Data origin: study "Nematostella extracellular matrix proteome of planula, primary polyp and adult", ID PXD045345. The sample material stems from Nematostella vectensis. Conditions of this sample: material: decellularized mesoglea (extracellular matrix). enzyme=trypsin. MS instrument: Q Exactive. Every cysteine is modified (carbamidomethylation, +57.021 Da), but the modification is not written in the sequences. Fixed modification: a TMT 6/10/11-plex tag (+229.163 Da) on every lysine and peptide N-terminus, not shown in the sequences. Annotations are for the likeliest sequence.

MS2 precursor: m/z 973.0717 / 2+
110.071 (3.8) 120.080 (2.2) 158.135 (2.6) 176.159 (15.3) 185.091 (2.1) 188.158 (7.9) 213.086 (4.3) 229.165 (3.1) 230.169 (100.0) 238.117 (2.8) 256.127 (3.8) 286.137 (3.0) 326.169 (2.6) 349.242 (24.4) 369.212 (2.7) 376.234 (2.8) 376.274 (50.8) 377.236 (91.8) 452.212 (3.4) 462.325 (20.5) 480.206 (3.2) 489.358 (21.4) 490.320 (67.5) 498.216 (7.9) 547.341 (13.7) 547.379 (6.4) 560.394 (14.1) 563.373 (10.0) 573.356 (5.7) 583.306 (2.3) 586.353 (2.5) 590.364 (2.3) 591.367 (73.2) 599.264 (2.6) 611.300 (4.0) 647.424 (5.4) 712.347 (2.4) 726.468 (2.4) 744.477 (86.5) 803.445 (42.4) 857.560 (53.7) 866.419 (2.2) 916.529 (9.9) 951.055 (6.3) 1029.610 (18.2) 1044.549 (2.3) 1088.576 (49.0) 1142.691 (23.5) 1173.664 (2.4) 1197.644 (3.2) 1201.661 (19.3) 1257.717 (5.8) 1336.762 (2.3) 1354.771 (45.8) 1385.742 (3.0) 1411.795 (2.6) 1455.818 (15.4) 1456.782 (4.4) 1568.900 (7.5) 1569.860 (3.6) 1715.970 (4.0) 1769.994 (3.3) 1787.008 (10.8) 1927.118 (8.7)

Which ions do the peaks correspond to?
- immonium F, 120.080
- int PS, 185.091
- int PD, 213.086
- tag ion, 230.169
- int PSA-H2O, 238.117
- int PSA, 256.127
- int DLG, 286.137
- int PDL, 326.169
- a1, 349.242
- int LPSA, 369.212
- y1, 376.274
- b1, 377.236
- a2, 462.325
- y2, 489.358
- b2, 490.320
- int PDLGD, 498.216
- y3, 560.394
- a3, 563.373
- b3-H2O, 573.356
- b3, 591.367
- int PDLGDL, 611.300
- y4, 647.424
- y5-H2O, 726.468
- y5, 744.477
- b5, 803.445
- y6, 857.560
- b6, 916.529
- y8, 1029.610
- b8, 1088.576
- y9, 1142.691
- a9, 1173.664
- b9, 1201.661
- y10, 1257.717
- y11-H2O, 1336.762
- y11, 1354.771
- b11, 1385.742
- y12, 1455.818
- b12, 1456.782
- y13, 1568.900
- b13, 1569.860

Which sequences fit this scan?
* FITPDLGDLPSALK (0.99)

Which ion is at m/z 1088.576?
That's b8 at m/z 1088.576, in other words the first 8 residues (FITPDLGD), charge 1+.

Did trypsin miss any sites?
Missed sites: 0.